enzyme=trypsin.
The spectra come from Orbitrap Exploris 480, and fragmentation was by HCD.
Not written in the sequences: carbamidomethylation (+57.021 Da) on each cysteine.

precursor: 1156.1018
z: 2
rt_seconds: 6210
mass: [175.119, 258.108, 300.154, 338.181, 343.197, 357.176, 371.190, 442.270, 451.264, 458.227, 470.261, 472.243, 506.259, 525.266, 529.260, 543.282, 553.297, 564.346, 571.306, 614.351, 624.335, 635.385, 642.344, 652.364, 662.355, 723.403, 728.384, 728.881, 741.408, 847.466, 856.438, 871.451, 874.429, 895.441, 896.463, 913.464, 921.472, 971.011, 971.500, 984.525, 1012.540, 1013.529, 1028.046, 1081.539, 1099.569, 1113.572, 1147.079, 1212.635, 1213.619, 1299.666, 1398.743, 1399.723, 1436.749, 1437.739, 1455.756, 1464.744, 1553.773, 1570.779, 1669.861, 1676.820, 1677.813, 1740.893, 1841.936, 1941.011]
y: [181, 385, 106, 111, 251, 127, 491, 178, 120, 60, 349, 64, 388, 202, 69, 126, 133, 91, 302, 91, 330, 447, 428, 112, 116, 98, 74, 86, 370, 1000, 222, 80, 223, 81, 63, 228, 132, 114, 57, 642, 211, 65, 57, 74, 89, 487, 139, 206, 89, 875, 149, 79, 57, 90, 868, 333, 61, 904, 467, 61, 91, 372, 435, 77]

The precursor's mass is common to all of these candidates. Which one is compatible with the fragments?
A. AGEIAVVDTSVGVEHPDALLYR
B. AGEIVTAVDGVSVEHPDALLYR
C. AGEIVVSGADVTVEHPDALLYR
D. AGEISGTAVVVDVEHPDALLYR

Option B.

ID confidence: 99%
Matched peaks: y1 at 175.119, b3 at 258.108, int(GEI) at 300.154, y2 at 338.181, a4 at 343.197, b4 at 371.190, y3 at 451.264, b5 at 470.261, b6-18 at 553.297, y4 at 564.346, b6 at 571.306, a7 at 614.351, b7-18 at 624.335, y5 at 635.385, b7 at 642.344, b8-18 at 723.403, y13^2 at 728.384, y13^2 isotope at 728.881, b8 at 741.408, y7 at 847.466, b9 at 856.438, b18^2 at 874.429, b10-18 at 895.441, b10 at 913.464, y17^2 at 921.472, y18^2 at 971.011, y8 at 984.525, b11 at 1012.540, b12-18 at 1081.539, b12 at 1099.569, y9 at 1113.572, prec-18^2 at 1147.079, y10 at 1212.635, y11 at 1299.666, y12 at 1398.743, y13-18 at 1437.739, y13 at 1455.756, b15 at 1464.744, y14-17 at 1553.773, y14 at 1570.779, y15 at 1669.861, b17 at 1676.820, b17 isotope at 1677.813, y16 at 1740.893, y17 at 1841.936, y18 at 1941.011